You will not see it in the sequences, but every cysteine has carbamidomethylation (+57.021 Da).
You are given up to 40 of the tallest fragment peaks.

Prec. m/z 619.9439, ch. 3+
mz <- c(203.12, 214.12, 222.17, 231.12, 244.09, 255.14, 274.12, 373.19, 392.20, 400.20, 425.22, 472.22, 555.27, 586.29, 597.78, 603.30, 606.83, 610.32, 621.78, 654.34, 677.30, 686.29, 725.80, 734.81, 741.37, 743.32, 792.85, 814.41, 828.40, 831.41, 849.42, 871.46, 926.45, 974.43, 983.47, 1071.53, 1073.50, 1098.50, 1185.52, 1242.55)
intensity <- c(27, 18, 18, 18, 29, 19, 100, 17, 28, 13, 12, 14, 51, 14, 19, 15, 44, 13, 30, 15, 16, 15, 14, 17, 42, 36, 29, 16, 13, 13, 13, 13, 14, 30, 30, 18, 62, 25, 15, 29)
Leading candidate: [Carbamyl]-MVVNEGSDGGQSVYHVH, 99%
Chemical formula: C77H116N24O28S
Precursor mass error: -0.7 ppm
Matched intensity: 60%
Backbone bonds with an ion: 13 of 16
Source protein: Adenosine 5'-monophosphoramidase HINT1 (HINT1, P49773)
Protein's organism: Homo sapiens
Measured neutral mass: 1856.810 Da
Order taken from the database: M1-V2, G10-Q11, V16-H17
Marked peaks:
b2+ 274.12
y4+ 555.27
y6+ 741.37
y14++ 743.32
y9+ 983.47
y12++ 621.78
internal-NE 244.09
y12+ 1242.55
y15++ 792.85
y3+ 392.20
y10+ 1098.50
y2+ 255.14
internal-VN 214.12
y14-NH3++ 734.81
b3+ 373.19
y13-H2O++ 677.30
y11+ 1185.52
y13++ 686.29
y5+ 654.34
y8+ 926.45
internal-VYH 400.20

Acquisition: The sample was prepared from Homo sapiens. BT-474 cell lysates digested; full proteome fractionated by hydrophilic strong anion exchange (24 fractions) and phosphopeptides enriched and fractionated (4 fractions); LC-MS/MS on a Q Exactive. Conditions of this sample: strain: BT-474; material: cultured breast cancer cells; extract: full proteome, hydrophilic strong anion exchange fractionation; fraction: 18. Fragmentation mode: HCD.